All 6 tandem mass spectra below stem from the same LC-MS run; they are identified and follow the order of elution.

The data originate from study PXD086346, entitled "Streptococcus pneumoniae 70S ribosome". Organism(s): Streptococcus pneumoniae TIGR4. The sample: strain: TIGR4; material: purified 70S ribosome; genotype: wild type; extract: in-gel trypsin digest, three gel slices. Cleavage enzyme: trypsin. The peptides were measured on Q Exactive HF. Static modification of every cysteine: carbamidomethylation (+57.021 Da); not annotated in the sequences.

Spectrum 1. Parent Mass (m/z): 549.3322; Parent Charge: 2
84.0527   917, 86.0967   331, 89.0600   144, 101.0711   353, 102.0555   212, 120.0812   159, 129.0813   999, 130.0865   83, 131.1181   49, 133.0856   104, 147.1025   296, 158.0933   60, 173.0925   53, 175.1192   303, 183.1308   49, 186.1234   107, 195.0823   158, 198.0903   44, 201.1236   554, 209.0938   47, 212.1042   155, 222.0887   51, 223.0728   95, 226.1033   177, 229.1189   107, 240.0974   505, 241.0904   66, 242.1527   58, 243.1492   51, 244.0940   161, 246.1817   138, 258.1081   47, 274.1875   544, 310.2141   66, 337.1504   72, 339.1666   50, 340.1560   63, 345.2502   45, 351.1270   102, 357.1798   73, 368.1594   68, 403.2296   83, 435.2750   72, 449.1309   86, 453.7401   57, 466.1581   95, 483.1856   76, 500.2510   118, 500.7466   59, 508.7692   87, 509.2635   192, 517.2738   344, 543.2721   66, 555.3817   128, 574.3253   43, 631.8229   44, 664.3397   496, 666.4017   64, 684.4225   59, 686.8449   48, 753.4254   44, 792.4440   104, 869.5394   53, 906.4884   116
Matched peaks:
86.0967: immonium L/I
102.0555: immonium E
130.0865: y1-NH3
201.1236: a2
229.1189: b2
246.1817: y2
345.2502: y3
435.2750: y8^2
543.2721: b5
555.3817: y5
684.4225: y6
753.4254: b7
869.5394: y8
Peptide: DLGKEPLVVK
Match probability: 99%
Competing matches: nothing close
Modifications: none
Elemental formula: C50H88N12O15
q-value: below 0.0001
Protein: Amino acid ABC transporter, amino acid-binding protein/permease protein (SP_0453, A0A0H2UNP9)

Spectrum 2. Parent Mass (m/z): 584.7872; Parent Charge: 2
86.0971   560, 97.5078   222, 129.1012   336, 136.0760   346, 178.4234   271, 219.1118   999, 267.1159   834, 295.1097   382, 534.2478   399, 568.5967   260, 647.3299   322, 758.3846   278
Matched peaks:
86.0971: immonium L/I
129.1012: y1-H2O
136.0760: immonium Y
267.1159: a2
295.1097: b2
534.2478: y5
647.3299: y6
Peptide: YMVQLTGNDK
Match probability: 90%
Competing matches: nothing close
Modifications: none
Elemental formula: C50H81N13O17S
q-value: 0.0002
Protein: Ascorbate-specific PTS system EIIC component (SP_2129, A0A0H2USF7)

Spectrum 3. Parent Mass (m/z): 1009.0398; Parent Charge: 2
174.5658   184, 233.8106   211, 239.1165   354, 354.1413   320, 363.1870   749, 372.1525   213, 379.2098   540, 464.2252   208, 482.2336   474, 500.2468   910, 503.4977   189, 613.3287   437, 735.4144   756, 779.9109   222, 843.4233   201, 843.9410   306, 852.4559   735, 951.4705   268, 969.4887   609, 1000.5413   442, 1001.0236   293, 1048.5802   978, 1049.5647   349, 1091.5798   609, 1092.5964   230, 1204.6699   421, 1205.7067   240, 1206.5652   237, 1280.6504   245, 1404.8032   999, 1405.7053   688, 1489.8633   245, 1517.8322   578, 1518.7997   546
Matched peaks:
354.1413: internal HTD
363.1870: y3
482.2336: y4-H2O
500.2468: y4
613.3287: y5
843.9410: y16-NH3^2
852.4559: y16^2
969.4887: y9
1048.5802: b10
1280.6504: y12
1517.8322: b15
Peptide: VVDPLGRPVDGLGEIHTDK
Match probability: 90%
Competing matches: nothing close
Modifications: none
Elemental formula: C88H145N25O29
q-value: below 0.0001
Protein: ATP synthase subunit alpha (atpA, Q97PT4)

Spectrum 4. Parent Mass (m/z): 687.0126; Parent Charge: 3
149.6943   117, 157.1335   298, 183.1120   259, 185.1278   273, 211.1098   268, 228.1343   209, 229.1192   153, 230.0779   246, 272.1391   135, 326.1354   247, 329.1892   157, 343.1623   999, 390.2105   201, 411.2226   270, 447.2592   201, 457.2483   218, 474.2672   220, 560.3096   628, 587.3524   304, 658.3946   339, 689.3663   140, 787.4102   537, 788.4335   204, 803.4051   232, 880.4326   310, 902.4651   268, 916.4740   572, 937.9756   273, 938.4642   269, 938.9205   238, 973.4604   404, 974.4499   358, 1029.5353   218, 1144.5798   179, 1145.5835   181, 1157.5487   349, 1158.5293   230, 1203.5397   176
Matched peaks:
157.1335: a2
185.1278: b2
272.1391: y3-NH3
343.1623: internal VNE
390.2105: y4
560.3096: y6
689.3663: y7
803.4051: y8
880.4326: y16^2
902.4651: y9
973.4604: y18^2
1157.5487: b10
Peptide: IADATIRDWDVNEGLTGGR
Match probability: 90%
Competing matches: nothing close
Modifications: none
Elemental formula: C87H139N27O31
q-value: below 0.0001
Protein: Penicillin-binding protein 2x (pbpX, P14677)

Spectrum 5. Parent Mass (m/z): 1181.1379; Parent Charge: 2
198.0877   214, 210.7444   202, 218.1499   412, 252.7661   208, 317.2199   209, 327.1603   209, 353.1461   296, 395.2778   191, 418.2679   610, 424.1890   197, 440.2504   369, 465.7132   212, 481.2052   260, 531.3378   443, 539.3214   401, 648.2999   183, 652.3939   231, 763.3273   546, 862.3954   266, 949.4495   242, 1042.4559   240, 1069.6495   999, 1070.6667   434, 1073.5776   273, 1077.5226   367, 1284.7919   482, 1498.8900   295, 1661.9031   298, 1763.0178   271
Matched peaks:
198.0877: b2-H2O
218.1499: y2
317.2199: y3
353.1461: b4-NH3
418.2679: y4
424.1890: b5-NH3
440.2504: internal PTQI
481.2052: b6-NH3
539.3214: internal PTQIV
1069.6495: y10
1073.5776: y21^2
1284.7919: y12
1498.8900: y14
1763.0178: y16
Peptide: QSPGAGTTYDVSKPTQIVLTVAK
Match probability: 90%
Competing matches: nothing close
Modifications: none
Elemental formula: C104H173N27O35
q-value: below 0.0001
Protein: Serine/threonine-protein kinase StkP (stkP, Q97PA9)

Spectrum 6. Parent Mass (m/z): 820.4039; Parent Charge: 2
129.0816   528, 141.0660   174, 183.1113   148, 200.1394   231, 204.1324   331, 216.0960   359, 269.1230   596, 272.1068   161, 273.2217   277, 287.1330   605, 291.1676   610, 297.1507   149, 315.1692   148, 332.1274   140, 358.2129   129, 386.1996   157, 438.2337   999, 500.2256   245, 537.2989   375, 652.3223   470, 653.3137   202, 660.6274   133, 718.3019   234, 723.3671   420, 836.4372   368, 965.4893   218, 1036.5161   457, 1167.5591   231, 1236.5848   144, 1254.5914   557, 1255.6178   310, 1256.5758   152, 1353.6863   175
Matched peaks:
141.0660: b2-H2O
204.1324: y2
216.0960: internal SQ
269.1230: b3-H2O
287.1330: b3
291.1676: y3
332.1274: internal MAE
386.1996: b4
438.2337: y4
537.2989: y5
652.3223: y6
723.3671: y7
836.4372: y8
965.4893: y9
1036.5161: y10
1167.5591: y11
1236.5848: y12-H2O
1254.5914: y12
1353.6863: y13
Peptide: ASQVSMAELADVFSGK
Match probability: 99%
Competing matches: nothing close
Modifications: none
Elemental formula: C70H114N18O25S
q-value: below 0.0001
Protein: Phosphate-binding protein PstS 2 (pstS2, P0C2M5)